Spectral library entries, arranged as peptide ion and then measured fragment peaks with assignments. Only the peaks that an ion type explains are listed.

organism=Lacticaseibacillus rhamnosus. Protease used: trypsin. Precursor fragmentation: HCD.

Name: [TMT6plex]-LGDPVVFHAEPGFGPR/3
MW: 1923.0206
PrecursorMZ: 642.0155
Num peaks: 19
110.071 100 Imm-H
120.081 48 Imm-F
209.104 12 internal HA
230.170 24 intact tag
484.242 23 y9^2+
515.303 95 b3
547.818 15 b8^2+
612.354 22 b4
630.337 84 y6
683.428 13 a5
705.370 16 y13^2+
711.424 65 b5
759.378 43 y7
782.493 22 a6
810.496 43 b6
830.415 81 y8
957.562 37 b7
967.473 35 y9
1114.543 21 y10
Est. probability: 99%

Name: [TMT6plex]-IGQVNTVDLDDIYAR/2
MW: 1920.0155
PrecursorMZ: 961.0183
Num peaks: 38
136.076 7 Imm-Y
158.092 6 y1-NH3
175.119 50 y1
229.129 9 y2-NH3
230.170 72 intact tag
235.108 5 internal YA
246.156 6 y2
315.260 34 a1
343.254 42 b1
344.145 8 internal DLD
392.193 14 y3-NH3
400.275 17 b2
409.219 10 y3
459.171 6 internal DLDD
500.339 11 a3
522.304 100 y4
528.334 42 b3
599.408 10 a4
627.403 27 b4
637.330 71 y5
741.446 15 b5
842.493 15 b6
865.441 65 y7
941.563 18 b7
952.012 17 parent-H2O^2+
952.503 52 parent-NH3^2+
980.471 17 y8
1056.590 59 b8
1079.536 10 y9
1169.675 5 b9
1180.588 10 y10
1284.698 22 b10
1294.629 23 y11
1393.695 16 y12
1399.727 54 b11
1512.819 9 b12
1578.775 50 y14
1675.872 5 b13
Est. probability: 99%

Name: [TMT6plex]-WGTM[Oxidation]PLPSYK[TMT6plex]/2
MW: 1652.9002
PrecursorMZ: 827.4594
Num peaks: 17
230.170 25 intact tag
376.277 7 y1
388.255 10 a1
416.250 8 b1
473.271 5 b2
539.339 4 y2
546.324 4 a3
574.319 10 b3
657.355 7 b4-CH4SO
721.355 4 b4
723.425 27 y4
795.459 100 parent-CH4SO^2+
867.491 8 b6-CH4SO
931.488 2 b6
933.561 14 y6
1016.593 4 y7-CH4SO
1174.670 4 y9-CH4SO
Est. probability: 99%

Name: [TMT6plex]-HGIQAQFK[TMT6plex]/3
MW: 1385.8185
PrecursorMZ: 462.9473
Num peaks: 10
110.072 46 Imm-H
120.081 18 Imm-F
184.118 19 b1^2+
230.170 100 intact tag
333.201 49 b4^2+
367.232 18 b1
376.276 63 y1
424.252 44 b2
523.344 63 y2
537.335 54 b3
Est. probability: 95%